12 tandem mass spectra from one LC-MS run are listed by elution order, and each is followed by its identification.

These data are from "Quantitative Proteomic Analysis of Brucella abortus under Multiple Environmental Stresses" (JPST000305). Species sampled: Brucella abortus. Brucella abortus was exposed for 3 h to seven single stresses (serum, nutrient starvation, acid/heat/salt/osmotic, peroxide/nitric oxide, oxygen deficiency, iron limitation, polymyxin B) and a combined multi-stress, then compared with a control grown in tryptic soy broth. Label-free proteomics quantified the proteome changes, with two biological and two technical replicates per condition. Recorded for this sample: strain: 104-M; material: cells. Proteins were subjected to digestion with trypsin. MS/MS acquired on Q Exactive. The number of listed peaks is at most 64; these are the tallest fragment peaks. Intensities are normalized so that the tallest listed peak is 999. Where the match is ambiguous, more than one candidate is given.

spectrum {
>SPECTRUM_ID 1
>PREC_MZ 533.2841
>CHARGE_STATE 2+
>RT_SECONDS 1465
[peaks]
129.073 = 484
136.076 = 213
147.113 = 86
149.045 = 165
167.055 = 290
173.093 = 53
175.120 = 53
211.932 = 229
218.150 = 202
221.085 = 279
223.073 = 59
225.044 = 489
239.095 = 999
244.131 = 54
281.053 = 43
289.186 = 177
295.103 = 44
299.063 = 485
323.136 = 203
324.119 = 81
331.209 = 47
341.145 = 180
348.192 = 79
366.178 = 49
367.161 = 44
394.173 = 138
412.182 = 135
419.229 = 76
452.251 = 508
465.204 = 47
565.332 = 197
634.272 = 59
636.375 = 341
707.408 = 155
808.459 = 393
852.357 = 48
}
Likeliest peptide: EQTAAIYAAK
Probability: 99%
Identified fragments: {"136.076": "Imm-Y", "147.113": "y1", "218.150": "y2", "244.131": "internal TAA", "289.186": "y3", "341.145": "b3-H2O", "348.192": "internal AIY", "412.182": "b4-H2O", "419.229": "internal AAIY", "452.251": "y4", "565.332": "y5", "636.375": "y6", "707.408": "y7", "808.459": "y8"}

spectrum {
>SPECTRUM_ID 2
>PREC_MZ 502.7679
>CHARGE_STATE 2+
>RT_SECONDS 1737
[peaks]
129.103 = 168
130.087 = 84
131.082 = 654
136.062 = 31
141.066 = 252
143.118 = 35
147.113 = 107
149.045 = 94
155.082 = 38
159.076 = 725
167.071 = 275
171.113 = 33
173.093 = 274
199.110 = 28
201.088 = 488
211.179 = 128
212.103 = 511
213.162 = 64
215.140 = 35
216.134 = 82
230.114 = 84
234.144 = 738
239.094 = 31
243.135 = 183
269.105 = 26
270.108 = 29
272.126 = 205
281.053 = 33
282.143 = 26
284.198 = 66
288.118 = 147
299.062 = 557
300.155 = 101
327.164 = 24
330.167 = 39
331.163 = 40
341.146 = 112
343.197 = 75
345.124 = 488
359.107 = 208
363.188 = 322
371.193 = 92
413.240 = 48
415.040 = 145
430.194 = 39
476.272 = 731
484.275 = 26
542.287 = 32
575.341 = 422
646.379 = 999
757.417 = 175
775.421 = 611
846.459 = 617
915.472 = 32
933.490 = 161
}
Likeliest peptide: ASAEAVLESK
Probability: 99%
Identified fragments: {"129.103": "y1-H2O", "130.087": "y1-NH3", "131.082": "a2", "141.066": "b2-H2O", "143.118": "internal AV-CO", "147.113": "y1", "159.076": "b2", "171.113": "internal AV", "173.093": "internal AE-CO", "201.088": "internal AE", "212.103": "b3-H2O", "213.162": "internal VL", "215.140": "internal LE-CO", "216.134": "y2-H2O", "230.114": "b3", "234.144": "y2", "243.135": "internal LE", "270.108": "internal SAE-H2O", "272.126": "internal AEA", "282.143": "internal EAV-H2O", "284.198": "internal AVL", "288.118": "internal SAE", "300.155": "internal EAV", "330.167": "internal LES", "341.146": "b4-H2O", "363.188": "y3", "371.193": "internal AEAV", "413.240": "internal EAVL", "430.194": "b5", "476.272": "y4", "575.341": "y5", "646.379": "y6", "757.417": "y7-H2O", "775.421": "y7", "846.459": "y8", "915.472": "y9-H2O", "933.490": "y9"}

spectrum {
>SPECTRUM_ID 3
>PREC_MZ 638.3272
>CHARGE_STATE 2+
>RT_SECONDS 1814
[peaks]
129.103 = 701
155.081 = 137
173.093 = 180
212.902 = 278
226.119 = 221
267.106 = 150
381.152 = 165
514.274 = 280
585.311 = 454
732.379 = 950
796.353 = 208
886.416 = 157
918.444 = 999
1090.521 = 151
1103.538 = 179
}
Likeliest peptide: ATGQSVFAPGNAR
Probability: 90%
Identified fragments: {"155.081": "b2-H2O", "173.093": "b2", "226.119": "internal APG", "514.274": "y5", "585.311": "y6", "732.379": "y7"}

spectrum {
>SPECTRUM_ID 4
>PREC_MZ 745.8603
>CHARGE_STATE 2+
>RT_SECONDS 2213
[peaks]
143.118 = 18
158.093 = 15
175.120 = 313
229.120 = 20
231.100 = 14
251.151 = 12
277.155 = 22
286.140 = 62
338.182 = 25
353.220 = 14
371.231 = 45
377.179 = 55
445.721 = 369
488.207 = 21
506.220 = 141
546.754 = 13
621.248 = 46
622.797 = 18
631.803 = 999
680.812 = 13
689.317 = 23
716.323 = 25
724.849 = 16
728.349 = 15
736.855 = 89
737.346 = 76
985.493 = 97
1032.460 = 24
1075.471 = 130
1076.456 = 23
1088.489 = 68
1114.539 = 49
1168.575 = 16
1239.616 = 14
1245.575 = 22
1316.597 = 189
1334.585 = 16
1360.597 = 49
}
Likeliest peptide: IDGISDLRDESDR
Probability: 99%
Identified fragments: {"158.093": "y1-NH3", "175.120": "y1", "229.120": "b2", "286.140": "b3", "377.179": "y3", "445.721": "y7(2+)", "488.207": "y4-H2O", "506.220": "y4", "546.754": "y9(2+)", "621.248": "y5", "622.797": "y11-H2O(2+)", "631.803": "y11(2+)", "689.317": "y12(2+)", "736.855": "prec-H2O(2+)", "737.346": "prec-NH3(2+)", "985.493": "b9", "1075.471": "y9-NH3", "1114.539": "b10", "1245.575": "y11-NH3", "1316.597": "b12", "1360.597": "y12-NH3"}

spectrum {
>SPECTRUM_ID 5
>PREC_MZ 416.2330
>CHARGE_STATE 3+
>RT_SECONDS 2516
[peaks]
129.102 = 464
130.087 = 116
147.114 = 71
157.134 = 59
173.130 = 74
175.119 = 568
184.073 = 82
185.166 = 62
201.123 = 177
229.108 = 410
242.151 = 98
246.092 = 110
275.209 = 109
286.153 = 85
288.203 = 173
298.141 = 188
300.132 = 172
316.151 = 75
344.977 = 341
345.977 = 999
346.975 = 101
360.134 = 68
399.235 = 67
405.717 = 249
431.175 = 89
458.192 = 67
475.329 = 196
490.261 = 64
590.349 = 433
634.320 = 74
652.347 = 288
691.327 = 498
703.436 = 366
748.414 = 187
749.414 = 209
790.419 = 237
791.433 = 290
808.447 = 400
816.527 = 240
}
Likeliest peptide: MNNALLDSIKK
Probability: 99%
Identified fragments: {"129.102": "y1-H2O", "130.087": "y1-NH3", "147.114": "y1", "246.092": "b2", "275.209": "y2", "298.141": "internal LDS-H2O", "300.132": "internal NNA", "316.151": "internal LDS", "360.134": "b3", "431.175": "b4", "475.329": "y4", "590.349": "y5", "703.436": "y6", "816.527": "y7"}

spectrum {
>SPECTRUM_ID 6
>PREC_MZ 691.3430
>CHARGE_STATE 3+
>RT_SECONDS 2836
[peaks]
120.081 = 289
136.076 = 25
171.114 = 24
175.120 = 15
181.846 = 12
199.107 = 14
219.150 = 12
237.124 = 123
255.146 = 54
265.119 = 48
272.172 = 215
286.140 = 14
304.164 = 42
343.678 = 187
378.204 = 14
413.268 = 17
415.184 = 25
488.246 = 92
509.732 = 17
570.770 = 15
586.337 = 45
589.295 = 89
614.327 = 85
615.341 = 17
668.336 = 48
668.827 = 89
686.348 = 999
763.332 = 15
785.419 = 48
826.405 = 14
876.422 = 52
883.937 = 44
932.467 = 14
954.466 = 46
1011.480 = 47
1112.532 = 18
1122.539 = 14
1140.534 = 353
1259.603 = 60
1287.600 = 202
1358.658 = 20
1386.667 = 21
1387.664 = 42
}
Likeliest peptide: TYLVHPDGAGEFVPTSEPR
Probability: 99%
Identified fragments: {"120.081": "Imm-F", "136.076": "Imm-Y", "171.114": "internal PT-CO", "175.120": "y1", "199.107": "internal PT", "237.124": "a2", "255.146": "y2-NH3", "265.119": "b2", "272.172": "y2", "286.140": "internal PTS", "343.678": "y6(2+)", "378.204": "b3", "415.184": "internal PTSE", "488.246": "y4", "570.770": "b11(2+)", "586.337": "a5", "589.295": "y5", "614.327": "b5", "668.336": "y6-H2O", "686.348": "y6", "785.419": "y7", "826.405": "b7", "954.466": "b9", "1011.480": "b10", "1112.532": "a11", "1140.534": "b11", "1259.603": "a12", "1287.600": "b12", "1386.667": "b13"}

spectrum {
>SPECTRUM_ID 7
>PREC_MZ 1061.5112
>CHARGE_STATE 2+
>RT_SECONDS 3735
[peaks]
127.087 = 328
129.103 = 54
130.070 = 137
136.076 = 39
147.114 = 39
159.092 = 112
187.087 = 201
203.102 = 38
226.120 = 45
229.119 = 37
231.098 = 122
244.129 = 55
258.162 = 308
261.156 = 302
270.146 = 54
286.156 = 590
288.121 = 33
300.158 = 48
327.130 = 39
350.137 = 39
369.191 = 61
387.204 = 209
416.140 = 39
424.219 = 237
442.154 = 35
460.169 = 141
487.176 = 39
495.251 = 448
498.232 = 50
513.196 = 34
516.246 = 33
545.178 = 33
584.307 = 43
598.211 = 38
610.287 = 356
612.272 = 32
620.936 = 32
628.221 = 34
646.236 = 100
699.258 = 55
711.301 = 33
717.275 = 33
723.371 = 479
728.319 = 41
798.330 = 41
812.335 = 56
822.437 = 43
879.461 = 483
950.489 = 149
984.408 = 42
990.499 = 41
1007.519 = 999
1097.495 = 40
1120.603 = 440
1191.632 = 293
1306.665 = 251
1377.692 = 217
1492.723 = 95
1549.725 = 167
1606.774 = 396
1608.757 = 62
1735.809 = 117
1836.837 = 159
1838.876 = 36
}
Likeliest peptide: VWTEGGDADALGAGVLDAYNK
Probability: 99%
Identified fragments: {"129.103": "y1-H2O", "136.076": "Imm-Y", "147.114": "y1", "159.092": "Imm-W", "203.102": "internal TE-CO", "229.119": "internal LD", "231.098": "internal TE", "244.129": "y2-NH3", "258.162": "a2", "261.156": "y2", "286.156": "b2", "288.121": "internal TEG", "300.158": "internal DAL", "350.137": "internal DAY", "369.191": "b3-H2O", "387.204": "b3", "424.219": "y3", "495.251": "y4", "498.232": "b4-H2O", "516.246": "b4", "610.287": "y5", "612.272": "b6-H2O", "723.371": "y6", "798.330": "b8-H2O", "822.437": "y7", "879.461": "y8", "950.489": "y9", "984.408": "b10-H2O", "990.499": "y10-NH3", "1007.519": "y10", "1097.495": "b11-H2O", "1120.603": "y11", "1191.632": "y12", "1306.665": "y13", "1377.692": "y14", "1492.723": "y15", "1549.725": "y16", "1606.774": "y17", "1735.809": "y18", "1836.837": "y19"}

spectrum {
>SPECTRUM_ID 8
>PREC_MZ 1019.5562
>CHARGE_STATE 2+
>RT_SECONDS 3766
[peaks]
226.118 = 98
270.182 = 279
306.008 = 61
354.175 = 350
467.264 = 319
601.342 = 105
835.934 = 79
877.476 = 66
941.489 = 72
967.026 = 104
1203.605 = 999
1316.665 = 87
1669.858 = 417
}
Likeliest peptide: LGVVPQQLPGGDIYPSLER
Probability: 90%
Identified fragments: {"226.118": "internal PQ", "270.182": "b3", "354.175": "internal PQQ", "467.264": "internal PQQL", "877.476": "y7", "1203.605": "y11", "1669.858": "y15"}

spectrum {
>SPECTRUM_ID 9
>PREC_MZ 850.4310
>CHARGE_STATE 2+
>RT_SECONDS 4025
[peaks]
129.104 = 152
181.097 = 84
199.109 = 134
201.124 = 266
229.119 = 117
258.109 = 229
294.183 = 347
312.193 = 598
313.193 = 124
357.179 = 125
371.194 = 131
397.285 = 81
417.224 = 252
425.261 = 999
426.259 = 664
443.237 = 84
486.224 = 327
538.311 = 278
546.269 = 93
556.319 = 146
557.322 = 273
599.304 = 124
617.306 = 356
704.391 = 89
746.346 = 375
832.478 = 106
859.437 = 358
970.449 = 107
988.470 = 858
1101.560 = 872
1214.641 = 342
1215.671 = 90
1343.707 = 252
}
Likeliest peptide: DLQELIELEAENQR
Probability: 99%
Identified fragments: {"201.124": "a2", "229.119": "b2", "258.109": "internal QE", "357.179": "b3", "371.194": "internal LQE", "417.224": "y3", "486.224": "b4", "546.269": "y4", "599.304": "b5", "617.306": "y5", "746.346": "y6", "859.437": "y7", "970.449": "y8-H2O", "988.470": "y8", "1101.560": "y9", "1214.641": "y10", "1343.707": "y11"}

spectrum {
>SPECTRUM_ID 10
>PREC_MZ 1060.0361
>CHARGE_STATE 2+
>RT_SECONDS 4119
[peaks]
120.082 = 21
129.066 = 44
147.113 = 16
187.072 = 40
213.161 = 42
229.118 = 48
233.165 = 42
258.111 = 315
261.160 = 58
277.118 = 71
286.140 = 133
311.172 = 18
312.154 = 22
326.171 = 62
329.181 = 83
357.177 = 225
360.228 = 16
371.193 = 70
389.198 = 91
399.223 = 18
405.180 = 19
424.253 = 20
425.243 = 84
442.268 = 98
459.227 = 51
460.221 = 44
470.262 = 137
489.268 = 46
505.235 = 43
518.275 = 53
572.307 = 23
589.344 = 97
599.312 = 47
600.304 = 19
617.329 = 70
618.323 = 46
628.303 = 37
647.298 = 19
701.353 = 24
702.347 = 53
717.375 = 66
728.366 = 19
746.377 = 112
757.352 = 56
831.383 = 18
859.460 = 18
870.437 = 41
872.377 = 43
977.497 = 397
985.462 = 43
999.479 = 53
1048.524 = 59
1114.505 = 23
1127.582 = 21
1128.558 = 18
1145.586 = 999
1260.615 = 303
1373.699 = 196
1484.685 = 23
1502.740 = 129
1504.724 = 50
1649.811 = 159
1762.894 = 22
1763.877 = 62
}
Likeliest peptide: AGEVLFEIDPAPYQAELEK
Probability: 99%
Identified fragments: {"120.082": "Imm-F", "129.066": "b2", "147.113": "y1", "187.072": "internal GE", "213.161": "internal VL", "229.118": "internal EV", "233.165": "internal LF-CO", "258.111": "b3", "261.160": "internal LF", "277.118": "internal FE", "286.140": "internal GEV", "326.171": "internal IDP", "329.181": "a4", "357.177": "b4", "360.228": "internal VLF", "399.223": "internal GEVL", "442.268": "a5", "460.221": "internal APYQ", "470.262": "b5", "489.268": "internal EVLF", "505.235": "internal FEID", "617.329": "b6", "702.347": "internal PYQAEL", "717.375": "y6", "728.366": "b7-H2O", "746.377": "b7", "859.460": "b8", "977.497": "y8", "1127.582": "y10-H2O", "1128.558": "y10-NH3", "1145.586": "y10", "1260.615": "y11", "1373.699": "y12", "1502.740": "y13", "1649.811": "y14", "1762.894": "y15"}

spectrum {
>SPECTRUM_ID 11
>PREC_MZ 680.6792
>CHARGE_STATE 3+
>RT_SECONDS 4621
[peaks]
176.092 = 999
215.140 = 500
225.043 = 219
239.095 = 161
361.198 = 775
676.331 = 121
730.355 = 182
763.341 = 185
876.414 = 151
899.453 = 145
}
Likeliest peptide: LEGPAIADLFHIASEDWR
Probability: 90%
Identified fragments: {"215.140": "a2", "361.198": "y2", "730.355": "y12(2+)", "763.341": "y6", "899.453": "y16(2+)"}

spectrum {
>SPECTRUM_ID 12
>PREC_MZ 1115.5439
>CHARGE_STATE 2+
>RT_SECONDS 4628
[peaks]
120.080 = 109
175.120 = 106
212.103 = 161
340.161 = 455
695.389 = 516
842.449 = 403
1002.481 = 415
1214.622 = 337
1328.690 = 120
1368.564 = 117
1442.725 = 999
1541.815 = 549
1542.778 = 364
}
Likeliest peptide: SDFPNQVNNVLC(+57.02)FPYIFR
Probability: 90%
Identified fragments: {"120.080": "Imm-F", "175.120": "y1", "212.103": "internal PN", "340.161": "internal PNQ", "695.389": "y5", "842.449": "y6", "1002.481": "y7", "1214.622": "y9", "1328.690": "y10", "1442.725": "y11", "1541.815": "y12"}